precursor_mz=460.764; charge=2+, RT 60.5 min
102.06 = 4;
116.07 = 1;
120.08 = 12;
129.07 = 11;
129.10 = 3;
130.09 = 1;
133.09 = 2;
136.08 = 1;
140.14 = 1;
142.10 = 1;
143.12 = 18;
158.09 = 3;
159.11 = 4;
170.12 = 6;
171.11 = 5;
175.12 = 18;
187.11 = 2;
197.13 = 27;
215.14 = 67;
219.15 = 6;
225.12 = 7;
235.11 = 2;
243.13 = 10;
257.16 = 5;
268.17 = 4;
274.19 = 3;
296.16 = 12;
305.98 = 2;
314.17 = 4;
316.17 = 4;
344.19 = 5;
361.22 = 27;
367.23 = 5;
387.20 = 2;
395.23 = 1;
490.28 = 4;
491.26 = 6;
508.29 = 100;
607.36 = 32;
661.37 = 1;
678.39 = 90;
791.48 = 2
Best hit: EIAVFSVR
Confidence: 0.99
PTMs: none; Calculated monoisotopic mass: 919.5127 Da; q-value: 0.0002; Source protein: Glycogen synthase (glgA, Q18A79); Location: 57-64; Taxon: Clostridioides difficile; Measured neutral mass: 919.513 Da
Labelled peaks: {"102.06": "a1", "120.08": "immonium F", "143.12": "int(AV-CO)", "158.09": "y1-NH3", "159.11": "int(SV-CO)", "171.11": "int(AV)", "175.12": "y1", "187.11": "int(SV)", "215.14": "a2", "225.12": "b2-H2O", "235.11": "int(FS)", "243.13": "b2", "257.16": "y2-NH3", "274.19": "y2", "296.16": "b3-H2O", "314.17": "b3", "344.19": "y3-NH3", "361.22": "y3", "395.23": "b4-H2O", "490.28": "y4-H2O", "491.26": "y4-NH3", "508.29": "y4", "607.36": "y5", "661.37": "y6-NH3", "678.39": "y6", "791.48": "y7"}

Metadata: The origin of the sample is Clostridioides difficile 630. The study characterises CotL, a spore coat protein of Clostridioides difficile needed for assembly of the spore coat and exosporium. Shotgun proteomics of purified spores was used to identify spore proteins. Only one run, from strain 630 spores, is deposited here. Sample details: strain: 630; material: spores; extract: total spore proteins, urea 8 M. enzyme=trypsin. MS/MS on Q Exactive HF, fragmentation by HCD.